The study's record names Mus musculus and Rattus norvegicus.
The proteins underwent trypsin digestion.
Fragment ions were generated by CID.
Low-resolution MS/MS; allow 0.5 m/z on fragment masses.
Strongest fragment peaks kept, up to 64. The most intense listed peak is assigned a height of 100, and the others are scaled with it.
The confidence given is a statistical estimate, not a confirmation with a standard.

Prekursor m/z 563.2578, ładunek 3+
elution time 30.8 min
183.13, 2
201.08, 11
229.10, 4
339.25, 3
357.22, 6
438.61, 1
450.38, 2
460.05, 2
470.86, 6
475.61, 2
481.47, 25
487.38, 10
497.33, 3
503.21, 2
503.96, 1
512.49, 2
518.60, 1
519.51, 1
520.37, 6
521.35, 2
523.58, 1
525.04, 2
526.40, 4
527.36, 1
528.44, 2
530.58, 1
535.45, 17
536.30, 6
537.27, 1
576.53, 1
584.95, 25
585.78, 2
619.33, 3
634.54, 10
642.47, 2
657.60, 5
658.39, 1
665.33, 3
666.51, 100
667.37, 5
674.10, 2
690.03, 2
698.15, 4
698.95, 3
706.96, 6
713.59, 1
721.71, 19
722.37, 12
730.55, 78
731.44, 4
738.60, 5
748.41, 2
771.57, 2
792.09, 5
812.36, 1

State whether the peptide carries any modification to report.
Yes, this peptide carries oxidation on M8 and oxidation on M12.

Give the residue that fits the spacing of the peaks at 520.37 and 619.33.
Observed difference: 98.96. Matching residue: valine (V). Residue mass: 99.07.

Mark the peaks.
| m/z | ion |
|---|---|
| 665.33 | y5 |
| 470.86 | y7 2+ |
| 535.45 | y8 2+ |
| 584.95 | y9 2+ |
| 666.51 | y10 2+ |
| 730.55 | y11 2+ |
| 487.38 | y11 3+ |
| 229.10 | b2 |
| 357.22 | b3 |
| 520.37 | b4 |
| 619.33 | b5 |
| 748.41 | b6 |
| 698.15 | b11 2+ |
| 481.47 | y11-H2O 3+ |
| 339.25 | b3-H2O |
| 201.08 | a2 |
| 721.71 | y11-H2O 2+ or y11-NH3 2+ |
| 521.35 | b4 13C |

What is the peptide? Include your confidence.
DLQYVEKM[+15.9949]ENQM[+15.9949]K - confident

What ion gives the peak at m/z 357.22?
For m/z 357.22, the assignment is b3: the first 3 residues (DLQ), charge 1+.

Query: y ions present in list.
y5, y7, y8, y9, y10 and y11.

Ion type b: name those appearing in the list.
b2, b3, b4, b5, b6 and b11.